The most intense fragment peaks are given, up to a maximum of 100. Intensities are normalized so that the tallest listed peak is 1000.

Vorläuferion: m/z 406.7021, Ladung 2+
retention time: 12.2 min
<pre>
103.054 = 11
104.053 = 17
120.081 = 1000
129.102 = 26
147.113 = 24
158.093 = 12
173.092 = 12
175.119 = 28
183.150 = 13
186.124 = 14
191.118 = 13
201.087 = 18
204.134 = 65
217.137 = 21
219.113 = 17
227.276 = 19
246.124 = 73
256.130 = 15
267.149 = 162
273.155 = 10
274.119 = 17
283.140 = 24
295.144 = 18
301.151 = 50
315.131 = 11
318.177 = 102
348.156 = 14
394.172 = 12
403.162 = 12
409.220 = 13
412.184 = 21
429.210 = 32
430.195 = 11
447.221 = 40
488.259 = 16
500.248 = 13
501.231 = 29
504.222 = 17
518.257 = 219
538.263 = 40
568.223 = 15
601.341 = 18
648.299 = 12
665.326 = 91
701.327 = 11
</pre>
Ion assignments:
mz,ion
147.113,y1 +K
204.134,y2 +G
318.177,y3 +N
447.221,y4 +E
518.257,y5 +A
665.326,y6 +F
295.144,b2 +FF
129.102,y1-H2O
186.124,y2-H2O
301.151,y3-NH3
429.210,y4-H2O
430.195,y4-NH3
500.248,y5-H2O
501.231,y5-NH3
648.299,y6-NH3
267.149,a2
173.092,int(AE-CO)
191.118,int(FA-CO)
201.087,int(AE)
219.113,int(FA)
315.131,int(AEN)
348.156,int(FAE)
120.081,immonium F
Suggested sequence: FFAENGK
Posterior probability: 99%
PTMs: none
Chemical formula: C38H53N9O11
Precursor mass error: +3.9 ppm
Cleavages seen: 6 of 6
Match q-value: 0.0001

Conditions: Enzyme used for proteolysis: trypsin. Fragmentation | HCD.